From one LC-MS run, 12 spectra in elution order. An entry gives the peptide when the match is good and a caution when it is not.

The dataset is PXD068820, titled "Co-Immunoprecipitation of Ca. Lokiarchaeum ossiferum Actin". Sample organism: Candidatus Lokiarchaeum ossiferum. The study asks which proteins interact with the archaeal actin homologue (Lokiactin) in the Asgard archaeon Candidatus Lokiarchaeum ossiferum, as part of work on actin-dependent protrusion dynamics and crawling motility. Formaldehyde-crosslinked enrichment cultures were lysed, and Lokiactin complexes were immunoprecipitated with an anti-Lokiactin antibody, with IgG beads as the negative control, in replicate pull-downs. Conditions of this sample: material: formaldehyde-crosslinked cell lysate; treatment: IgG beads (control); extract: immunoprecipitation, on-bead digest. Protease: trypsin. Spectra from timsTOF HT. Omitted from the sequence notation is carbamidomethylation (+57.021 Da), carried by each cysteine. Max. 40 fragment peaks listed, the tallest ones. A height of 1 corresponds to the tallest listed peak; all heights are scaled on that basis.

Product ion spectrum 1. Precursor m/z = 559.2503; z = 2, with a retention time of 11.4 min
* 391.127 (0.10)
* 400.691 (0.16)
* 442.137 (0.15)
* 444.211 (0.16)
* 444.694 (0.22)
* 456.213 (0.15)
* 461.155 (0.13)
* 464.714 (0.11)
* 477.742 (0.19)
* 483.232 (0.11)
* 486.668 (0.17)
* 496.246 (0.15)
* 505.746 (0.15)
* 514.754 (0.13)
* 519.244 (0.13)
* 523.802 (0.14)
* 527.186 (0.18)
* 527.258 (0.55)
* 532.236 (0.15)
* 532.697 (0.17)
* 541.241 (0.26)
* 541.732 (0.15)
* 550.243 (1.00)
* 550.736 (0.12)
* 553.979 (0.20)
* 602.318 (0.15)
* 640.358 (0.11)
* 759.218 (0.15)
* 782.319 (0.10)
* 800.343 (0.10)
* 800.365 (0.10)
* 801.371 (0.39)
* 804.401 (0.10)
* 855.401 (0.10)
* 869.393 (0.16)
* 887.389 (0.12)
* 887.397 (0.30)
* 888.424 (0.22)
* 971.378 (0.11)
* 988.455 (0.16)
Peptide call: ETSCIAHGDK
Confidence: near certain, 99%
Precursor error: -0.8 ppm | Stretches of unproven order: C4-I5, H7-D9
Annotation: 400.691 (y7²⁺), 444.211 (y8²⁺), 456.213 (y4), 527.258 (y5), 550.243 (parent-H2O²⁺), 550.736 (parent-NH3²⁺), 800.365 (y7), 869.393 (y8-H2O), 887.397 (y8), 971.378 (b9), 988.455 (y9)

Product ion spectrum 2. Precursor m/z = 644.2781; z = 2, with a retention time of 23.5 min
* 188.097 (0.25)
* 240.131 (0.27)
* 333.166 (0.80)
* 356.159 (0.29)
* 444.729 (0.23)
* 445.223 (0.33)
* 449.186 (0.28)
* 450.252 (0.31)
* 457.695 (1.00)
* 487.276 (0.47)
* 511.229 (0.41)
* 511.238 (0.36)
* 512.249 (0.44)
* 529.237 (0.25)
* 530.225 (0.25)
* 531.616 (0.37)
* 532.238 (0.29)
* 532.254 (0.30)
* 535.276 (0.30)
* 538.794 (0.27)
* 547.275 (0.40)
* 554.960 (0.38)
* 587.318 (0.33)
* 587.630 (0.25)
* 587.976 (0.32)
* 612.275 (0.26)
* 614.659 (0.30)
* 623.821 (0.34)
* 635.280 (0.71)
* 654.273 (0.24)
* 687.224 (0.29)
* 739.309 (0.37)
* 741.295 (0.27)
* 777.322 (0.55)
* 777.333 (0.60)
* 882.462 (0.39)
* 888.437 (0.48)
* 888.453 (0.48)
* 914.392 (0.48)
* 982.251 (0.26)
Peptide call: [-17.0265]-QVYHDDVDGEK
Confidence: very likely, 90%
Precursor error: +0.1 ppm | Stretches of unproven order: Q1-Y3, V7-K11
Annotation: 356.159 (b3-H2O), 449.186 (y8-NH3²⁺), 457.695 (y8²⁺), 511.229 (b4), 530.225 (y9-H2O²⁺), 547.275 (y5), 635.280 (parent-H2O²⁺), 741.295 (b6), 777.322 (y7), 914.392 (y8)

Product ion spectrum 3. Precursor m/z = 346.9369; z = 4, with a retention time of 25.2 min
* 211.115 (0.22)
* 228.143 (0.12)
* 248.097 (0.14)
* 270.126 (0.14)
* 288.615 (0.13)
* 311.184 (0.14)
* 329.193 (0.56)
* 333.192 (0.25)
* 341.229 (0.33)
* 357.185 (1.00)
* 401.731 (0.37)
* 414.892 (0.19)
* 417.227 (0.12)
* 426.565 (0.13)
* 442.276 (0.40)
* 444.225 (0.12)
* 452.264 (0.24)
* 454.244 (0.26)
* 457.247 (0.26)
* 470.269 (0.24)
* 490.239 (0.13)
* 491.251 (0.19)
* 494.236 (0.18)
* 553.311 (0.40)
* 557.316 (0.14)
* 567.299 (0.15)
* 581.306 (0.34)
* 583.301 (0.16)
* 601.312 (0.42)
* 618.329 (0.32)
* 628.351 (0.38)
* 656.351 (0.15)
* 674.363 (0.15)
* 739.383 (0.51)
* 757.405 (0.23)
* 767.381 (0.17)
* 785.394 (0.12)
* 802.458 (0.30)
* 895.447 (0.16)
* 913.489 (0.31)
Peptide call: AREPEAIREWK
Confidence: near certain, 99%
Precursor error: -5.3 ppm | Stretches of unproven order: A1-R2, A6-I7, R8-E9, W10-K11
Annotation: 228.143 (b2), 329.193 (a3), 333.192 (y2), 341.229 (internal AIR), 357.185 (b3), 401.731 (y6²⁺), 444.225 (y3-H2O), 454.244 (b4), 457.247 (y7-H2O²⁺), 470.269 (internal EAIR), 601.312 (y4-NH3), 618.329 (y4), 802.458 (y6), 913.489 (y7-H2O)

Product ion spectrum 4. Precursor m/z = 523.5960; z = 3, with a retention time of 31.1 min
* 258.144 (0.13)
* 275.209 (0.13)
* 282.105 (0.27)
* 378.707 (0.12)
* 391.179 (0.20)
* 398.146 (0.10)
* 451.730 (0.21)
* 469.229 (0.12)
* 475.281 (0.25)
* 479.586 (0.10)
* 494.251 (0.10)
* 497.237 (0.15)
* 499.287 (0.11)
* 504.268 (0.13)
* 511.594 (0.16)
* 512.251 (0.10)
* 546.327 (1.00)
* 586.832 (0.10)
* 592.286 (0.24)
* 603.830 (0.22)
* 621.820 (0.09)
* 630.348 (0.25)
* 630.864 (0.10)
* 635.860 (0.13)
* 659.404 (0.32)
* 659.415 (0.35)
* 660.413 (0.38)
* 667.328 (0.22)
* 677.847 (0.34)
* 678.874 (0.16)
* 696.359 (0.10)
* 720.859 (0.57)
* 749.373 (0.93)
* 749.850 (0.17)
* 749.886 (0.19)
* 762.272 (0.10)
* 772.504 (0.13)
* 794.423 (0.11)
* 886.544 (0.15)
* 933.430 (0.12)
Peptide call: AGSGLHIHEYLEDK
Confidence: near certain, 99%
Precursor error: +2.0 ppm | Stretches of unproven order: S3-L5, H6-I7, H8-E9, E12-K14
Annotation: 258.144 (internal SGL), 391.179 (y3), 451.730 (b9²⁺), 504.268 (y4), 592.286 (y9²⁺), 667.328 (y5), 720.859 (y12²⁺), 749.373 (y13²⁺), 933.430 (y7)

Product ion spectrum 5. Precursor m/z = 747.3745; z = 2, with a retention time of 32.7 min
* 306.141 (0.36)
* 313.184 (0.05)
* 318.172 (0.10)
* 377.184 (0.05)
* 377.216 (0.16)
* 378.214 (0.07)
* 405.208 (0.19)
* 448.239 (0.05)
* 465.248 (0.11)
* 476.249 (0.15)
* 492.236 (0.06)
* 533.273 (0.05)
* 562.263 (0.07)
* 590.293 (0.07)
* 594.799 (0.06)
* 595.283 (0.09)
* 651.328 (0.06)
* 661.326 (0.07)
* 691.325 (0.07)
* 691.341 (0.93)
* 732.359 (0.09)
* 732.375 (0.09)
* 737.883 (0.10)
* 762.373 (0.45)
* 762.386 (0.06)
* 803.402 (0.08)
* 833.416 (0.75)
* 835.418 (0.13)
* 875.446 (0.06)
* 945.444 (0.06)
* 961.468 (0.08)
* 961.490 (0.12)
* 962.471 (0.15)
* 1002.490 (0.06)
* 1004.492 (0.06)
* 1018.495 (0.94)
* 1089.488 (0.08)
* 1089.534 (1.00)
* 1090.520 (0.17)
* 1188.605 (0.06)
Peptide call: AAYVAGQAAPEFGGGK
Confidence: near certain, 99%
Precursor error: +2.3 ppm | Stretches of unproven order: A1-Y3, P10-E11, G13-K16
Annotation: 306.141 (b3), 318.172 (y4), 377.216 (a4), 405.208 (b4), 465.248 (y5), 476.249 (b5), 533.273 (b6), 594.799 (y13²⁺), 661.326 (b7), 691.341 (y7), 732.375 (b8), 762.373 (y8), 803.402 (b9), 833.416 (y9), 961.468 (y10), 1018.495 (y11), 1089.534 (y12), 1188.605 (y13)

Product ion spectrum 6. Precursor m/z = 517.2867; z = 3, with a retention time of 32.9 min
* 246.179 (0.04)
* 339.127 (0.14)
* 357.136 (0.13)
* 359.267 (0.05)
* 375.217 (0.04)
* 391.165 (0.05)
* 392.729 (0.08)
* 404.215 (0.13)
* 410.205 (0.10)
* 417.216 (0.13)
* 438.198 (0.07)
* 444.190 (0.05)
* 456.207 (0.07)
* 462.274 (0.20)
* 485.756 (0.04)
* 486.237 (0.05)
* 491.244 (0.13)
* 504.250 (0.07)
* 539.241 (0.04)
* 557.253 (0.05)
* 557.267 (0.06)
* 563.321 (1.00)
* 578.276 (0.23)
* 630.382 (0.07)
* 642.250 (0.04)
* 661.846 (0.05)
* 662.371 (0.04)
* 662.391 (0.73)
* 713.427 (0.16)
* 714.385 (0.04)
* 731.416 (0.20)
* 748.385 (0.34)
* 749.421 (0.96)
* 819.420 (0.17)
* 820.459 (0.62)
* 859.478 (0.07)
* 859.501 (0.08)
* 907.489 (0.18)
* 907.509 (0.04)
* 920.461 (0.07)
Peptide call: KLSTSITAGLSSADAK
Confidence: very likely, 90%
Precursor error: +1.5 ppm | Stretches of unproven order: K1-I6, A13-K16
Annotation: 392.729 (b8-H2O²⁺), 404.215 (y4), 491.244 (y5), 578.276 (y6), 630.382 (b6), 713.427 (b7-H2O), 731.416 (b7), 748.385 (y8), 819.420 (y9), 859.478 (b9), 920.461 (y10)

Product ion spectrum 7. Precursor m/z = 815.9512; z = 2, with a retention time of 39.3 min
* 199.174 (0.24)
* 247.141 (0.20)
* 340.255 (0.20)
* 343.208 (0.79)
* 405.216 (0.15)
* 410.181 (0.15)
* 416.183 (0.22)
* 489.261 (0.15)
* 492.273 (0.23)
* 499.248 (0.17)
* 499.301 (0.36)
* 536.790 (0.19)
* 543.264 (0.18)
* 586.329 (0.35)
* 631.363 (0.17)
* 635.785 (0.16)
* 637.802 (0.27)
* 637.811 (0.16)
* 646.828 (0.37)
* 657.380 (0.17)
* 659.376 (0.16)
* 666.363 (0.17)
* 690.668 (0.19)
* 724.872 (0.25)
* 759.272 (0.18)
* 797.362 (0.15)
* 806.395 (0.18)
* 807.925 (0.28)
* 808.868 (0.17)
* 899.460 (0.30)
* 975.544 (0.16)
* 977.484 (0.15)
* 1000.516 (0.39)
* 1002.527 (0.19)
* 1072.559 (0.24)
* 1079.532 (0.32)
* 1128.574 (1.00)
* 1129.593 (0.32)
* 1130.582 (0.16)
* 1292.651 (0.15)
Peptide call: LLIYGASNRGSGVPAR
Confidence: very likely, 90%
Precursor error: -4.4 ppm | Stretches of unproven order: G5-A6, S7-G10, G12-V13, P14-R16
Annotation: 340.255 (b3), 343.208 (y3), 499.301 (y5), 586.329 (y6), 637.811 (y13-NH3²⁺), 1000.516 (y10), 1128.574 (y12)

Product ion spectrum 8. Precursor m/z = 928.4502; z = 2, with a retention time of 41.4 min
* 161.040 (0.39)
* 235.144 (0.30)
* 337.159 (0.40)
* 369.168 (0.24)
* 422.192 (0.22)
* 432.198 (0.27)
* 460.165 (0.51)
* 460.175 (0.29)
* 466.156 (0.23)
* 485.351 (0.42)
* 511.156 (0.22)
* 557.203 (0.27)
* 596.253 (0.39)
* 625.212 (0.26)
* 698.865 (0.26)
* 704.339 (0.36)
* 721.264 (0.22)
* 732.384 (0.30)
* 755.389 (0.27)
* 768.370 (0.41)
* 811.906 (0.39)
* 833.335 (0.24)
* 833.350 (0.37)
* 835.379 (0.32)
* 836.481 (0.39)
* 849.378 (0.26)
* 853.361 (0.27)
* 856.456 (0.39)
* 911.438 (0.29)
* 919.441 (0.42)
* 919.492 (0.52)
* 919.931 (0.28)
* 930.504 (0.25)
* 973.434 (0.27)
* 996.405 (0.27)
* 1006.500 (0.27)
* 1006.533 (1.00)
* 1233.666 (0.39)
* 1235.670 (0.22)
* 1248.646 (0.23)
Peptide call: CGEIYNIYNDELKPK
Confidence: very likely, 90%
Precursor error: +2.0 ppm | Stretches of unproven order: C1-I4, N6-I7, Y8-E11, L12-K15
Annotation: 485.351 (y4), 698.865 (y11²⁺), 833.350 (b7-NH3), 919.441 (parent-H2O²⁺), 919.931 (parent-NH3²⁺), 1006.533 (y8), 1233.666 (y10)

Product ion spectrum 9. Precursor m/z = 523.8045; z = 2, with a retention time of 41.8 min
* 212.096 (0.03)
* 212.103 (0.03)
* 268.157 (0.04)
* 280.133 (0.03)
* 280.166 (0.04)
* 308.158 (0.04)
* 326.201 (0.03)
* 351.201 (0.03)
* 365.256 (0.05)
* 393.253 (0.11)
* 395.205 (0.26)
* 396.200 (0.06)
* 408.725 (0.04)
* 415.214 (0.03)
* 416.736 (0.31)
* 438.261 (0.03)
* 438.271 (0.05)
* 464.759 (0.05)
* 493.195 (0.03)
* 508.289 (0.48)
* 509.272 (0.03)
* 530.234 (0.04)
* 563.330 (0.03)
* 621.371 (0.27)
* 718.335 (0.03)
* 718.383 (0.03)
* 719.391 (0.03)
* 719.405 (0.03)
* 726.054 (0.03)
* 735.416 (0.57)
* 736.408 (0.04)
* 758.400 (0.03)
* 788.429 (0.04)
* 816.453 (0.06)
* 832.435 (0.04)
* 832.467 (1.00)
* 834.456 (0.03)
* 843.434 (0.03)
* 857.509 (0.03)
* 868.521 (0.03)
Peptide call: TLPNIIYGR
Confidence: near certain, 99%
Precursor error: +2.3 ppm | Stretches of unproven order: T1-L2, Y7-R9
Annotation: 212.103 (internal PN), 395.205 (y3), 416.736 (y7²⁺), 438.271 (internal LPNI), 508.289 (y4), 621.371 (y5), 718.383 (y6-NH3), 735.416 (y6), 832.467 (y7)

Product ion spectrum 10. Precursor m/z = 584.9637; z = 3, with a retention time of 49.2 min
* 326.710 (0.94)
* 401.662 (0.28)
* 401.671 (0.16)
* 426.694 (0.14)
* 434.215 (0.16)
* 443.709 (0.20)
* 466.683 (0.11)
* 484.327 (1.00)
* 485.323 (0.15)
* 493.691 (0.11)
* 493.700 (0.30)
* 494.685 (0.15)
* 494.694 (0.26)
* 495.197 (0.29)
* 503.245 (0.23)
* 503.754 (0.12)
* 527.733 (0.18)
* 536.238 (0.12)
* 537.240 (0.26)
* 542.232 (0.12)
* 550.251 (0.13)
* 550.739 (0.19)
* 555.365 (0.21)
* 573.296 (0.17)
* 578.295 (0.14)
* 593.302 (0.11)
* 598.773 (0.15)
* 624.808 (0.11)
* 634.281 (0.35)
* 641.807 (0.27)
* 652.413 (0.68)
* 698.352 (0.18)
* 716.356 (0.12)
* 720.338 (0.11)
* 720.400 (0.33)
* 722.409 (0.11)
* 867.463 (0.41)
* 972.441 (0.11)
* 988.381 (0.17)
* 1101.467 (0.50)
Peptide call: HQHSGPLEFGELVFR
Confidence: toss-up, 60%
Other candidates: other (toss-up, 40%)
Annotation: 443.709 (b8²⁺), 537.240 (b10-NH3²⁺), 716.356 (b13²⁺), 720.400 (y6), 867.463 (y7)

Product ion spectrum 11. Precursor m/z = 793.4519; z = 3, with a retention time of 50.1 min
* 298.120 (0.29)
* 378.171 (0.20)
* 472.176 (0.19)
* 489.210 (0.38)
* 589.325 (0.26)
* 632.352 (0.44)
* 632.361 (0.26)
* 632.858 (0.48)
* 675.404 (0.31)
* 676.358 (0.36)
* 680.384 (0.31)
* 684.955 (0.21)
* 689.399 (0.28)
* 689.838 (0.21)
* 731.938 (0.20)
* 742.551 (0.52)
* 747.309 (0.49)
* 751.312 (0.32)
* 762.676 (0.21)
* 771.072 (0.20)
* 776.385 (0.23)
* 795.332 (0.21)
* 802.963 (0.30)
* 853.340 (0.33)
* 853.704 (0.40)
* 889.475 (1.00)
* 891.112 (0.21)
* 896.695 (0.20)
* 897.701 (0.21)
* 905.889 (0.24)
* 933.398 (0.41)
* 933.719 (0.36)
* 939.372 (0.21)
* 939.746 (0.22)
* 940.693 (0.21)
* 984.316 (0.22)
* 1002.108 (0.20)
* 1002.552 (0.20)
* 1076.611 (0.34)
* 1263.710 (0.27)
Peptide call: LNLLNKPVQAGDIINVSGSNLAK
Confidence: toss-up, 60%
Other candidates: other (toss-up, 40%)
Annotation: 589.325 (y6), 632.352 (b12²⁺), 632.858 (b12²⁺+i), 676.358 (y7), 680.384 (b13-NH3²⁺), 889.475 (y9), 1002.552 (y10)

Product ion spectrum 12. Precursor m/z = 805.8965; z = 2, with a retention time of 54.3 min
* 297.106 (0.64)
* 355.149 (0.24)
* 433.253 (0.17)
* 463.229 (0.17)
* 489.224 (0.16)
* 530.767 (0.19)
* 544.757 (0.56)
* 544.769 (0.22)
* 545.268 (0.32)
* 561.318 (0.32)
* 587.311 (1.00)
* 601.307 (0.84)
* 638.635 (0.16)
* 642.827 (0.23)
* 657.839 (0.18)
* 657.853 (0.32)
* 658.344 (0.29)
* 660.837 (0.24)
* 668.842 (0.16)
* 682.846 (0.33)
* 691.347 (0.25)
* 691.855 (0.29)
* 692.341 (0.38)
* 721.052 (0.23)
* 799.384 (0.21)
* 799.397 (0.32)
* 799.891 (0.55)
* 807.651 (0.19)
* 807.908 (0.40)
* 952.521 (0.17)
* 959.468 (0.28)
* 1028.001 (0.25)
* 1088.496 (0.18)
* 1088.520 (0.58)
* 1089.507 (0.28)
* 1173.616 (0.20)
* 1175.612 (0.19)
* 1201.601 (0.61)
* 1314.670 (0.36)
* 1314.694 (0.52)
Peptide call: LYRQPWDEILYD
Confidence: near certain, 99%
Precursor error: +0.5 ppm | Stretches of unproven order: L1-R3, P5-D7, Y11-D12
Annotation: 297.106 (y2), 433.253 (b3), 544.757 (b8²⁺), 561.318 (b4), 601.307 (b9²⁺), 657.839 (b10²⁺), 959.468 (b7), 1088.520 (b8), 1201.601 (b9), 1314.694 (b10)